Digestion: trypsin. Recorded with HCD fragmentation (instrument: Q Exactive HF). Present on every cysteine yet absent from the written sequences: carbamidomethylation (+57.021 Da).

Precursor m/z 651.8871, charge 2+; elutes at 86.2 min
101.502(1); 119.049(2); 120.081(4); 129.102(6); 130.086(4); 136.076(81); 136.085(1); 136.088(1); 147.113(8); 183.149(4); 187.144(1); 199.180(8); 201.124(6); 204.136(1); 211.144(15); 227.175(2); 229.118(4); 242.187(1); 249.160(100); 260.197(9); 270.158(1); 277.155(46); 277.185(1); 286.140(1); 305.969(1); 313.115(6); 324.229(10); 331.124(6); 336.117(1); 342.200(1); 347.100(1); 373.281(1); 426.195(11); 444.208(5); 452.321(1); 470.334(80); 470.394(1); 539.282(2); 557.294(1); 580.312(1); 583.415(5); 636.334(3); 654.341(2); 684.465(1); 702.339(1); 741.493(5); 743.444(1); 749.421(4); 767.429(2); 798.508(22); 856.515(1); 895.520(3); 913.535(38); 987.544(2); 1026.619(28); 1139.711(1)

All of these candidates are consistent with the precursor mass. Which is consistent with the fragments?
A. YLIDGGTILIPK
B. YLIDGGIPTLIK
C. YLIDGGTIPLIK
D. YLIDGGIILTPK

C, that is, YLIDGGTIPLIK.

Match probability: 99%
Interpreted peaks: y1 at 147.11; y2 at 260.20; y3 at 373.28; y4 at 470.33; y5 at 583.42; y6 at 684.47; y7 at 741.49; y8 at 798.51; y9 at 913.54; y10 at 1026.62; y11 at 1139.71; b2 at 277.16; y1-H2O at 129.10; y1-NH3 at 130.09; y2-H2O at 242.19; y4-H2O at 452.32; y9-H2O at 895.52; b7-H2O at 702.34; a2 at 249.16; IP-CO internal at 183.15; LI-CO internal at 199.18; ID-CO internal at 201.12; IP internal at 211.14; LI internal at 227.18; ID internal at 229.12; IDG internal at 286.14; IPL internal at 324.23; DGGT internal at 331.12; LID internal at 342.20; immonium Y at 136.08